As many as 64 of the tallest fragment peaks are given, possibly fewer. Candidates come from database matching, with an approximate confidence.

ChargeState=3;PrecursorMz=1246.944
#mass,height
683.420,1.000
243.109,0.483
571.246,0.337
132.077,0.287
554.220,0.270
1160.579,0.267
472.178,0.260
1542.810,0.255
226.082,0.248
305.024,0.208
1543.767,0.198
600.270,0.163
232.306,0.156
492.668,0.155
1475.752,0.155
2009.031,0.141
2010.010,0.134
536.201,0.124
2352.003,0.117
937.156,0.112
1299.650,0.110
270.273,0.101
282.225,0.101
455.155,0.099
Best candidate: NQDNVFAETEQVAFHPGNVVPGIDFTNDPLLQGR (60%); else something unlisted (40%)
Precursor neutral mass: 3737.810 Da
Annotated peaks: 226.082 [b2-NH3]; 243.109 [b2]; 455.155 [b4-NH3]; 472.178 [b4]; 554.220 [b5-NH3]; 571.246 [b5]; 683.420 [y6]; 1475.752 [y27++]; 1542.810 [y14]; 2009.031 [y19]

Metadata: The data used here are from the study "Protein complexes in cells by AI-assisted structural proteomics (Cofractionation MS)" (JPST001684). The biological material was derived from Bacillus subtilis subsp. subtilis str. 168. The sample: strain: 168. Digest: trypsin. Instrument for these spectra: Q Exactive.